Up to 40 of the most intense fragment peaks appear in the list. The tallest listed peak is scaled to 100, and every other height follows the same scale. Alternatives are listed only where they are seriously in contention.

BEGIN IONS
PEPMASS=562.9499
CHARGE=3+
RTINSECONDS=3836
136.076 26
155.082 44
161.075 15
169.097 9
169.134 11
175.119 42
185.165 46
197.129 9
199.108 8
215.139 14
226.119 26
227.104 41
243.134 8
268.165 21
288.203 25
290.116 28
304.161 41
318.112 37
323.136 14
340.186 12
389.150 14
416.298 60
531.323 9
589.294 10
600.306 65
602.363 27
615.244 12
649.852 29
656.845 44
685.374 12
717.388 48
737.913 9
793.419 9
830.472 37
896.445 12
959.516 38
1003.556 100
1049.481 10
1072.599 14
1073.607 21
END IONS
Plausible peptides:
1. [+57.0215]-MEAPEIELDADLRK (0.65)
2. M[+57.0215]EAPEIELDADLRK (0.05)
The peaks do not settle the modification site.
Precursor neutral mass: 1685.828 Da
Ions assigned (top candidate): 161.075 [a1], 290.116 [a2], 318.112 [b2], 340.186 [PEI internal], 389.150 [b3], 416.298 [y3], 531.323 [y4], 602.363 [y5], 615.244 [b5], 649.852 [y11(2+)], 685.374 [y12(2+)], 717.388 [y6], 830.472 [y7], 959.516 [y8], 1072.599 [y9]

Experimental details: The sample was taken from Mus musculus. The sample: material: soleus muscle fiber sarcoplasm, laser-microdissected; extract: tryptic digest. Enzyme used for proteolysis: trypsin. Instrument for these spectra: Q Exactive.